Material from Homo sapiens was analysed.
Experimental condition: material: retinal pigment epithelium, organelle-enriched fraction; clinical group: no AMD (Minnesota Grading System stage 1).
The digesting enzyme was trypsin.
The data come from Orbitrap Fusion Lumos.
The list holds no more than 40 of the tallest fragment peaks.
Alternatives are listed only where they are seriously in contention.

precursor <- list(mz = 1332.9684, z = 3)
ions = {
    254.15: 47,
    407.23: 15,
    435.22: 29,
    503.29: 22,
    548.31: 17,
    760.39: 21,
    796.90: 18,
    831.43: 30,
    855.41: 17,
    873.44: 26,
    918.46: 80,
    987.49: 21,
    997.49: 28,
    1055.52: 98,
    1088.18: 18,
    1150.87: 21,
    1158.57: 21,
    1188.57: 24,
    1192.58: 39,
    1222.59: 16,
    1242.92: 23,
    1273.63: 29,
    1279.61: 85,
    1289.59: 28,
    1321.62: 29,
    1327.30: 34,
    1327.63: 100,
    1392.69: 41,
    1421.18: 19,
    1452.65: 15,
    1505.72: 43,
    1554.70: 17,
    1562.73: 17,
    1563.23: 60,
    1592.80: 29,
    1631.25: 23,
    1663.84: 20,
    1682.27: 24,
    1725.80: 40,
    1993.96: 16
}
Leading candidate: ASLYLSTHNGNMYTSSLYGC[Carbamidomethyl]LASLLSHHSAQELAGSR (confidence 99%)
PTMs: carbamidomethylation on C20; Calculated mass: 3995.8894 Da; Share of listed intensity explained: 78%; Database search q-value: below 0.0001; Protein: Hydroxymethylglutaryl-CoA synthase, mitochondrial (HMGCS2, P54868); Location: 370-406; Organism: Homo sapiens
Fragment ions: 503.29 [y5], 760.39 [y7], 831.43 [y8], 918.46 [y9], 1055.52 [y10], 1192.58 [y11], 1279.61 [y12], 1392.69 [y13], 1592.80 [y15], 796.90 [y15++], 1663.84 [y16], 1993.96 [y19], 997.49 [y19++], 1222.59 [y23++], 1505.72 [y28++], 1562.73 [y29++], 1631.25 [y30++], 435.22 [b4], 548.31 [b5], 873.44 [b8], 987.49 [b9], 1289.59 [b12], 1452.65 [b13], 254.15 [b3-H2O], 407.23 [a4], 1327.30 [precursor-NH3+++], 1327.63 [precursor-NH3+++ iso1], 1563.23 [y29++ iso1]